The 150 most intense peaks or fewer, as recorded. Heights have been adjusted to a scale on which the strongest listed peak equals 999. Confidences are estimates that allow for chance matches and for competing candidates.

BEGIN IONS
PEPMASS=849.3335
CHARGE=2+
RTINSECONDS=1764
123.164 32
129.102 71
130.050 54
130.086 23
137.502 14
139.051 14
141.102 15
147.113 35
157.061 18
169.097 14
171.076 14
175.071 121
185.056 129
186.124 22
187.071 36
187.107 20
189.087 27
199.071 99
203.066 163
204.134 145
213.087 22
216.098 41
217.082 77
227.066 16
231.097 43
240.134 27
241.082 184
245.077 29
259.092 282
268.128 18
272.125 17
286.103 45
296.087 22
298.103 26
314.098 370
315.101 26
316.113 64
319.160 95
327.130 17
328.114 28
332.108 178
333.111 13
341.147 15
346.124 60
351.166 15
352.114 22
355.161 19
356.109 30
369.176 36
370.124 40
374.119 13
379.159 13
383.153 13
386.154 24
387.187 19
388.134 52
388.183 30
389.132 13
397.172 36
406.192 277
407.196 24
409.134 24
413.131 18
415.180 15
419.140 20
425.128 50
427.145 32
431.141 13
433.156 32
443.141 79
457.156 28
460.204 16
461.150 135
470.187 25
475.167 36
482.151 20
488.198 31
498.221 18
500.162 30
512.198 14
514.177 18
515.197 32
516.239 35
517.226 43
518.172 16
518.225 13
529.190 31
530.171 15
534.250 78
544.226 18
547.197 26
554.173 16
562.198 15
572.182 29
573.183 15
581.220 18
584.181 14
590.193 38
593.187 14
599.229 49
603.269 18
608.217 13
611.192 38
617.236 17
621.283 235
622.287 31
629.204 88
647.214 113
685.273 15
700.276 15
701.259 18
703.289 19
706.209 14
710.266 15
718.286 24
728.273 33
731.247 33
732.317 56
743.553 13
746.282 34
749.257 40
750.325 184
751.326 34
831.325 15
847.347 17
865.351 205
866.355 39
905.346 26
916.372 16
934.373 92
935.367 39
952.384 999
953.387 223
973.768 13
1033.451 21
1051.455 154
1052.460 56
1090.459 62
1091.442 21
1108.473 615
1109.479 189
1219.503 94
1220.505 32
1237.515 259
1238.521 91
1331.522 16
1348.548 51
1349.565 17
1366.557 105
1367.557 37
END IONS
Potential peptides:
1. DSEEEGVSDESQSDGK (99%)
Modifications: none
Elemental formula: C64H100N18O36
Monoisotopic mass: 1696.6548 Da
Precursor error: -1.4 ppm
Intensity explained: 83%
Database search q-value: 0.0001
Protein: J domain-containing protein (AXG93_4360s1070, A0A176W3W5)
Position in protein: 383-398
Protein's organism: Marchantia polymorpha
Observed mass: 1696.652 Da
Order not fixed by the main ion series: D1-S2
Identified fragments:
129.102 → y1-H2O
130.086 → y1-NH3
147.113 → y1
175.071 → a2
185.056 → b2-H2O
186.124 → y2-H2O
187.071 → int(EG)
187.107 → y2-NH3
189.087 → int(SE-CO)
199.071 → int(SE-H2O)
203.066 → b2
204.134 → y2
216.098 → int(SQ)
217.082 → int(SE)
227.066 → int(DE-H2O)
231.097 → int(EE-CO)
241.082 → int(EE-H2O)
245.077 → int(DE)
259.092 → int(EE)
298.103 → int(EEG-H2O)
314.098 → b3-H2O
315.101 → b3-H2O iso1
316.113 → int(EEG)
319.160 → y3
328.114 → int(SEE-H2O)
332.108 → b3
333.111 → b3 iso1
346.124 → int(SEE)
370.124 → int(EEE-H2O)
388.134 → int(EEE)
388.183 → y4-H2O
406.192 → y4
407.196 → y4 iso1
415.180 → int(EEGV)
419.140 → int(SDES)
433.156 → a4
443.141 → b4-H2O
461.150 → b4
475.167 → int(SEEE)
516.239 → y5-H2O
517.226 → y5-NH3
518.225 → y5-NH3 iso1
534.250 → y5
562.198 → a5
572.182 → b5-H2O
573.183 → b5-H2O iso1
590.193 → b5
603.269 → y6-H2O
621.283 → y6
622.287 → y6 iso1
629.204 → b6-H2O
647.214 → b6
718.286 → a7
728.273 → b7-H2O
732.317 → y7-H2O
746.282 → b7
750.325 → y7
751.326 → y7 iso1
847.347 → y8-H2O
865.351 → y8
866.355 → y8 iso1
934.373 → y9-H2O
952.384 → y9
953.387 → y9 iso1
1033.451 → y10-H2O
1051.455 → y10
1052.460 → y10 iso1
1090.459 → y11-H2O
1091.442 → y11-NH3
1108.473 → y11
1109.479 → y11 iso1
1219.503 → y12-H2O
1220.505 → y12-H2O iso1
1237.515 → y12
1238.521 → y12 iso1
1348.548 → y13-H2O
1366.557 → y13
1367.557 → y13 iso1

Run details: Sample from Marchantia polymorpha. Peptides were produced with trypsin as the protease. Mass spectrometer: Orbitrap Exploris 480. Fragmentation method: HCD.